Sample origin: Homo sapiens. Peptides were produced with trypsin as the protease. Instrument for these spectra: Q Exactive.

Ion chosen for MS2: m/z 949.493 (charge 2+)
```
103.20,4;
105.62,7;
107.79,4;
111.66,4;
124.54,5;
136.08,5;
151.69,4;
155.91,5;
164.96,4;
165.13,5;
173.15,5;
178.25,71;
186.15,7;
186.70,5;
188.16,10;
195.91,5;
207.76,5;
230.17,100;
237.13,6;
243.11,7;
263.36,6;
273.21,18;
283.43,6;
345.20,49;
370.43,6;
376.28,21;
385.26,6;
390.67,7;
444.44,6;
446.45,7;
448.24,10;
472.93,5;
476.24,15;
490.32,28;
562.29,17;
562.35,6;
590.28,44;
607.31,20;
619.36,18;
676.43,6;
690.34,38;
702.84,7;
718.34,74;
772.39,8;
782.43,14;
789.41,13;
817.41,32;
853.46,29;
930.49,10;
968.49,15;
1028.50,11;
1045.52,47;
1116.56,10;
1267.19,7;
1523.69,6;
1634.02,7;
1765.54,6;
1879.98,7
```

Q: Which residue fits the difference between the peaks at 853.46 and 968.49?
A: Gap of 115.03 observed, consistent with residue mass 115.03 for aspartate (D).

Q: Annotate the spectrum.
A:
mz,ion
136.08,immonium Y
230.17,whole tag
243.11,internal-NQ
345.20,b1
376.28,y1
448.24,a2
476.24,b2
490.32,y2
562.29,a3
590.28,b3
619.36,y3
690.34,a4
718.34,b4
782.43,y4
789.41,a5
817.41,b5
853.46,y5
930.49,b6
968.49,y6
1028.50,b7-NH3
1045.52,b7
1116.56,b8

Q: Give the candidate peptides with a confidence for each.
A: [TMT6plex]-DMNQVLDAYENK[TMT6plex]
Confidence in the match: 0.99

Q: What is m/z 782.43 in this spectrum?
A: The peak at m/z 782.43 is the ion y4, which here means the last 4 residues (YENK), charge 1+.

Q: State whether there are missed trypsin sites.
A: Zero missed sites.

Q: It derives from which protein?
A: Tryptophan--tRNA ligase, cytoplasmic (WARS1, P23381), residues 142 to 153.

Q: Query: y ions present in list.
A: y1, y2, y3, y4, y5 and y6.